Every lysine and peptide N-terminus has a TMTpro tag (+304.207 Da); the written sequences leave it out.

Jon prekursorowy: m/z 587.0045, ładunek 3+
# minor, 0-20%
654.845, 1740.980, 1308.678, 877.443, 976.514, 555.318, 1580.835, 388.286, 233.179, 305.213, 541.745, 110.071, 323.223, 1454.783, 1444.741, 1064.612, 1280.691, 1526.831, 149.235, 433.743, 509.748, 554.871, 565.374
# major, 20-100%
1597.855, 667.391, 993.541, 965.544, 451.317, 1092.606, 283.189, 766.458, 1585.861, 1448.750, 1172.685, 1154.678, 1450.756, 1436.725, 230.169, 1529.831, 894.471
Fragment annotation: 451.32 is y1, 667.39 is y3, 766.46 is y4, 894.47 is b4, 993.54 is b5, 1092.61 is b6, 1308.68 is b8, 654.85 is b8++, 877.44 is b4-NH3, 976.51 is b5-NH3, 965.54 is a5, 1064.61 is a6, 1280.69 is a8, 305.21 is intact tag
Best match: RSW(diox)QVVSEK [85%]
Modified residues: dioxidation on W3 | Formula: C65[13C]14H129N17[15N]4O23 | Error: -0.3 ppm | Share of listed intensity explained: 46% | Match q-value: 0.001 | From protein: Titin (Ttn, A2ASS6) | Location: 30282-30290 | Taxon: Mus musculus

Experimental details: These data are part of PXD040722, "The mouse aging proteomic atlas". The sample was sourced from Mus musculus. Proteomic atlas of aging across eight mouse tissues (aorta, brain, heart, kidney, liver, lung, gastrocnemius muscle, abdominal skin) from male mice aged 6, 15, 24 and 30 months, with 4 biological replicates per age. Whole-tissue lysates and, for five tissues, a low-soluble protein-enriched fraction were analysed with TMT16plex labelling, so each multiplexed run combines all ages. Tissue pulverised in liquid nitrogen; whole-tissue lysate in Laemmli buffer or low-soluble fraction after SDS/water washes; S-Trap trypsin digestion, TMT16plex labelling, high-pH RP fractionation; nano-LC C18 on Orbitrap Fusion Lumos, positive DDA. Conditions of this sample: strain: C57BL/6J; genotype: wild type; mixed in run: ages 6, 15, 24 and 30 months. The sample was digested using trypsin. Data were collected on Orbitrap Fusion Lumos.